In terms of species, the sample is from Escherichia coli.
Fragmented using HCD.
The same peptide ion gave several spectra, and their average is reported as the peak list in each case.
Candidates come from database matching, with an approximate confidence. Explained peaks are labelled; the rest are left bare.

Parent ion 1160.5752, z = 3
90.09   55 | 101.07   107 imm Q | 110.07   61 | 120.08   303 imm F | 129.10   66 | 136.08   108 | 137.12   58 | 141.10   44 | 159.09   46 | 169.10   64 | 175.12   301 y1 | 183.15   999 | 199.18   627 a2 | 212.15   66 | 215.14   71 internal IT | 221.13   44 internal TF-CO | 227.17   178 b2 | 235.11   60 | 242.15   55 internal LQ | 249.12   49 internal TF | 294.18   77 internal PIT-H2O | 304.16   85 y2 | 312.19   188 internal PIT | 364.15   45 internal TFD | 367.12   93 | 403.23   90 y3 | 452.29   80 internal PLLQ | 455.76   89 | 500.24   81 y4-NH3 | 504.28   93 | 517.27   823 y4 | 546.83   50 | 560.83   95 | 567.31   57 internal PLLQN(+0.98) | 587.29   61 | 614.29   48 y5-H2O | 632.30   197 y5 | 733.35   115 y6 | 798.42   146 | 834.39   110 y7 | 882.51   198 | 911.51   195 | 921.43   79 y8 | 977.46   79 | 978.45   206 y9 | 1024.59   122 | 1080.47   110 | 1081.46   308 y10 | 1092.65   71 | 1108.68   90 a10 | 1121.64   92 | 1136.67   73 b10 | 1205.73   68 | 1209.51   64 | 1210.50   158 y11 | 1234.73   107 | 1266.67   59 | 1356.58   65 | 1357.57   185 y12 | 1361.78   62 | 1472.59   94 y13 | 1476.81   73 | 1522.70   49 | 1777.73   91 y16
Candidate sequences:
* LIPITSQNRIPLLQN(+0.98)GTFDFECGSTTN(+0.98)NVER (leaning, 70%)
* LIPITSQN(+0.98)RIPLLQNGTFDFECGSTTN(+0.98)NVER (doubtful, 20%)
Protein's organism: Escherichia coli